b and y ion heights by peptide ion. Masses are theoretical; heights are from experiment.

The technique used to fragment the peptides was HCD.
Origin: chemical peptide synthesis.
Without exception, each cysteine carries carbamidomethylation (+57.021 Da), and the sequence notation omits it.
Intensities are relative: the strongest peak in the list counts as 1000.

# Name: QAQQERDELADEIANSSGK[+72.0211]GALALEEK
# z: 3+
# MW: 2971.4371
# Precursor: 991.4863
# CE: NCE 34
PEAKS
[147.113, 166] <y1>;
[200.103, 157] <b2>;
[276.155, 353] <y2>;
[328.162, 149] <b3>;
[371.186, 20] <b6^2>;
[405.198, 359] <y3>;
[456.220, 17] <b4>;
[493.220, 104] <b8^2>;
[515.793, 30] <y9^2>;
[518.282, 585] <y4>;
[549.762, 122] <b9^2>;
[585.281, 83] <b10^2>;
[589.319, 699] <y5>;
[642.794, 438] <b11^2>;
[702.403, 424] <y6>;
[707.316, 451] <b12^2>;
[741.364, 81] <b6>;
[763.858, 34] <b13^2>;
[773.440, 241] <y7>;
[799.376, 33] <b14^2>;
[830.462, 1000] <y8>;
[856.391, 115] <b7>;
[856.398, 115] <b15^2>;
[899.914, 24] <b16^2>;
[985.433, 291] <b8>;
[1030.578, 199] <y9>;
[1087.599, 540] <y10>;
[1098.517, 303] <b9>;
[1100.509, 77] <b20^2>;
[1169.555, 269] <b10>;
[1174.631, 514] <y11>;
[1261.663, 412] <y12>;
[1284.582, 447] <b11>;
[1375.706, 357] <y13>;
[1413.624, 563] <b12>;
[1446.743, 406] <y14>;
[1526.708, 191] <b13>;
[1559.828, 35] <y15>;
[1597.745, 154] <b14>;
[1711.788, 49] <b15>;
[1942.874, 34] <b18>

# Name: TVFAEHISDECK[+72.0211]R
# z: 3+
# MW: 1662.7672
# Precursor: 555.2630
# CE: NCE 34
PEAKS
[175.119, 532] <y1>;
[201.123, 1000] <b2>;
[348.192, 148] <b3>;
[375.235, 99] <y2>;
[664.308, 17] <y4>;
[685.330, 28] <b6>;
[732.333, 87] <y11^2>

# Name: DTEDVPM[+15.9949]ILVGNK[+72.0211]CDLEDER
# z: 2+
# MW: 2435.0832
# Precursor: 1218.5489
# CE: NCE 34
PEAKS
[175.119, 350] <y1>;
[217.082, 509] <b2>;
[304.162, 1000] <y2>;
[346.124, 164] <b3>;
[419.188, 245] <y3>;
[461.151, 510] <b4>;
[548.231, 161] <y4>;
[661.315, 410] <y5>;
[776.342, 76] <y6>;
[1307.553, 222] <y10>

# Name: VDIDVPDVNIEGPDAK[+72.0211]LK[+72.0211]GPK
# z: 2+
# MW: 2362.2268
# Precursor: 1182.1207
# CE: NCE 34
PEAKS
[147.113, 120] <y1>;
[215.103, 497] <b2>;
[244.166, 141] <y2>;
[301.187, 258] <y3>;
[328.187, 225] <b3>;
[443.214, 1000] <b4>;
[501.303, 288] <y4>;
[542.282, 145] <b5>;
[614.387, 276] <y5>;
[754.362, 79] <b7>;
[814.503, 93] <y6>;
[885.540, 183] <y7>;
[911.483, 81] <y16^2>;
[1097.620, 328] <y9>;
[1154.642, 992] <y10>;
[1283.684, 785] <y11>;
[1396.768, 189] <y12>;
[1510.811, 343] <y13>;
[1609.880, 108] <y14>;
[1724.906, 76] <y15>;
[1821.959, 518] <y16>

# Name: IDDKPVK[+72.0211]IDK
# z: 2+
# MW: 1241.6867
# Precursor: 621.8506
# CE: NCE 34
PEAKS
[147.113, 122] <y1>;
[229.118, 98] <b2>;
[262.140, 161] <y2>;
[344.145, 69] <b3>;
[375.224, 65] <y3>;
[386.234, 50] <y6^2>;
[434.742, 11] <b7^2>;
[450.282, 91] <y7^2>;
[472.240, 27] <b4>;
[507.795, 127] <y8^2>;
[565.309, 164] <y9^2>;
[569.293, 14] <b5>;
[575.340, 160] <y4>;
[668.361, 25] <b6>;
[674.408, 58] <y5>;
[771.461, 1000] <y6>;
[868.477, 117] <b7>;
[899.556, 92] <y7>;
[981.562, 31] <b8>;
[1014.583, 125] <y8>;
[1096.589, 34] <b9>;
[1129.610, 114] <y9>

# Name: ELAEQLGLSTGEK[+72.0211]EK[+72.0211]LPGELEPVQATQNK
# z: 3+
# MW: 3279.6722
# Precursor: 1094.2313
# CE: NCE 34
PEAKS
[147.113, 112] <y1>;
[243.134, 515] <b2>;
[261.156, 118] <y2>;
[314.171, 106] <b3>;
[443.243, 69] <y8^2>;
[490.262, 133] <y4>;
[561.299, 133] <y5>;
[571.272, 60] <b5>;
[684.356, 95] <b6>;
[689.358, 220] <y6>;
[705.865, 83] <y13^2>;
[741.378, 60] <b7>;
[854.462, 323] <b8>;
[885.479, 1000] <y8>;
[1014.521, 248] <y9>;
[1127.605, 187] <y10>;
[1228.606, 61] <b12>;
[1256.648, 68] <y11>;
[1410.722, 774] <y13>

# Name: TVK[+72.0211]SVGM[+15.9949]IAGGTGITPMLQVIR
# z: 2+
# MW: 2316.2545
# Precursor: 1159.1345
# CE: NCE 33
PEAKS
[175.119, 426] <y1>;
[201.123, 122] <b2>;
[288.203, 94] <y2>;
[387.271, 107] <y3>;
[401.239, 296] <b3>;
[515.330, 153] <y4>;
[628.414, 89] <y5>;
[856.507, 815] <y7>;
[957.555, 435] <y8>;
[1070.639, 93] <y9>;
[1127.661, 365] <y10>;
[1228.708, 160] <y11>;
[1285.730, 223] <y12>;
[1342.751, 842] <y13>;
[1413.788, 1000] <y14>;
[1526.872, 253] <y15>;
[1673.908, 76] <y16>;
[1730.929, 161] <y17>

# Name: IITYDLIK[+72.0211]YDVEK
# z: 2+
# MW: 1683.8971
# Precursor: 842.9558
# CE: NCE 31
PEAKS
[147.113, 356] <y1>;
[227.175, 1000] <b2>;
[276.155, 192] <y2>;
[328.223, 314] <b3>;
[375.224, 323] <y3>;
[483.761, 8] <y7^2>;
[490.251, 228] <y4>;
[540.303, 23] <y8^2>;
[606.313, 256] <b5>;
[653.314, 599] <y5>;
[705.382, 41] <b11^2>;
[719.397, 53] <b6>;
[832.482, 48] <b7>;
[853.430, 775] <y6>;
[966.514, 412] <y7>;
[1032.598, 30] <b8>;
[1079.598, 352] <y8>;
[1194.625, 714] <y9>;
[1357.689, 215] <y10>;
[1458.736, 580] <y11>

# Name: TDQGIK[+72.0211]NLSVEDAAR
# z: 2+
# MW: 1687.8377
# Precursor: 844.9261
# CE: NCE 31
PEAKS
[175.119, 1000] <y1>;
[217.082, 306] <b2>;
[246.156, 74] <y2>;
[317.193, 283] <y3>;
[345.140, 172] <b3>;
[374.185, 18] <y7^2>;
[402.162, 809] <b4>;
[432.220, 213] <y4>;
[561.263, 482] <y5>;
[629.320, 37] <b11^2>;
[644.349, 31] <y11^2>;
[660.331, 302] <y6>;
[715.362, 47] <b6>;
[747.363, 689] <y7>;
[794.402, 68] <y14^2>;
[829.405, 65] <b7>;
[860.447, 360] <y8>;
[942.489, 82] <b8>;
[974.490, 864] <y9>;
[1128.589, 14] <b10>;
[1174.606, 932] <y10>;
[1287.690, 42] <y11>;
[1344.712, 265] <y12>;
[1514.733, 33] <b14>

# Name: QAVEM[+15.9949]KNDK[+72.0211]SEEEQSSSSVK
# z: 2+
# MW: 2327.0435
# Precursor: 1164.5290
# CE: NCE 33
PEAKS
[147.113, 478] <y1>;
[200.103, 515] <b2>;
[246.181, 268] <y2>;
[299.171, 646] <b3>;
[333.213, 518] <y3>;
[420.245, 553] <y4>;
[507.277, 716] <y5>;
[594.309, 1000] <y6>;
[722.368, 371] <y7>;
[851.411, 779] <y8>;
[877.408, 243] <y15^2>;
[980.453, 472] <y9>;
[1064.981, 159] <y18^2>;
[1091.476, 138] <b19^2>;
[1100.500, 168] <y19^2>;
[1109.496, 338] <y10>;
[1132.530, 197] <b9>;
[1196.528, 874] <y11>;
[1396.644, 600] <y12>;
[1511.671, 363] <y13>;
[1625.714, 703] <y14>;
[1753.809, 242] <y15>

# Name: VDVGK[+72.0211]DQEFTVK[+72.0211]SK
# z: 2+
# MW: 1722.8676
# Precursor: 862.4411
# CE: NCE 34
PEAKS
[147.113, 172] <y1>;
[215.103, 489] <b2>;
[234.145, 465] <y2>;
[314.171, 116] <b3>;
[371.193, 53] <b4>;
[434.261, 1000] <y3>;
[533.329, 330] <y4>;
[571.309, 104] <b5>;
[634.377, 483] <y5>;
[677.348, 67] <y10^2>;
[686.336, 37] <b6>;
[781.445, 495] <y6>;
[814.394, 56] <b7>;
[910.488, 328] <y7>;
[943.437, 40] <b8>;
[1038.547, 326] <y8>;
[1153.573, 946] <y9>;
[1353.690, 212] <y10>;
[1410.711, 529] <y11>;
[1509.780, 50] <y12>;
[1624.806, 43] <y13>

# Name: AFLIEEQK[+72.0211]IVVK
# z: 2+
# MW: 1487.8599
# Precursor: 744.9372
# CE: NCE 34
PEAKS
[147.113, 213] <y1>;
[219.113, 1000] <b2>;
[246.181, 166] <y2>;
[332.197, 554] <b3>;
[345.250, 197] <y3>;
[393.758, 6] <y6^2>;
[445.281, 42] <b4>;
[458.334, 156] <y4>;
[516.274, 19] <b8^2>;
[574.324, 15] <b5>;
[579.342, 13] <y9^2>;
[658.450, 147] <y5>;
[703.366, 14] <b6>;
[786.508, 163] <y6>;
[831.425, 8] <b7>;
[915.551, 310] <y7>;
[1031.541, 156] <b8>;
[1044.594, 777] <y8>;
[1157.678, 410] <y9>;
[1270.762, 135] <y10>

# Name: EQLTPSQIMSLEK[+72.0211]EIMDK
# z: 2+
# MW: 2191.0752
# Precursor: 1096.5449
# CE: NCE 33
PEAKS
[147.113, 209] <y1>;
[258.108, 1000] <b2>;
[262.140, 244] <y2>;
[371.193, 448] <b3>;
[393.180, 341] <y3>;
[472.240, 138] <b4>;
[506.264, 293] <y4>;
[635.307, 182] <y5>;
[835.423, 345] <y6>;
[964.466, 293] <y7>;
[1077.550, 150] <y8>;
[1164.582, 480] <y9>;
[1295.622, 579] <y10>;
[1408.706, 240] <y11>;
[1536.765, 64] <y12>;
[1623.797, 72] <y13>;
[1720.850, 542] <y14>;
[1821.897, 50] <y15>